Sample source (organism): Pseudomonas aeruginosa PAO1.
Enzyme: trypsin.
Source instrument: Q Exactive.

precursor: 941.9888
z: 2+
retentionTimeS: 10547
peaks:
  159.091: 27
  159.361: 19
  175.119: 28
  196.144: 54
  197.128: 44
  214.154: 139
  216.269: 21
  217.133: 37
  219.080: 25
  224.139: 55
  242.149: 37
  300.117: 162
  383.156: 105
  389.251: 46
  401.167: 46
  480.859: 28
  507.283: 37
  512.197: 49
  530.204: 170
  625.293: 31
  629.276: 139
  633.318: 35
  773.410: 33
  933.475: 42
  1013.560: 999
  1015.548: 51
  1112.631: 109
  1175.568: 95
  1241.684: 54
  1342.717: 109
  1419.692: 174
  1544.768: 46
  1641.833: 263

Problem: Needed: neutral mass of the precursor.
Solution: The expression (m/z − 1.00728) × 2 evaluates to 1881.963 Da.

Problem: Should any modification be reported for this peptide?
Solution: No, nothing to report.

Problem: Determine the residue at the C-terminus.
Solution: It is arginine (R).

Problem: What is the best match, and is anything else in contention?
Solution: QLPSDTEVPGLLEDITR
Probability correct: 0.99
Not ruled out: none

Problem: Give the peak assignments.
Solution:
1013.56: y9
1641.83: y15
530.20: int. PSDTE
300.12: int. PSD
629.28: int. PSDTEV
214.15: a2
1342.72: y12
1112.63: y10
224.14: b2-18
1241.68: y11
1544.77: y14
401.17: int. PSDT
389.25: y3
197.13: int. VP
933.48: parent-17(2+)
242.15: b2
507.28: y9(2+)
633.32: y5
175.12: y1

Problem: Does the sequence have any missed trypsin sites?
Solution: Count: 0.

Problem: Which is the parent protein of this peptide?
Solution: Type IV pilus inner membrane component PilO (pilO, G3XD51), residues 102 to 118.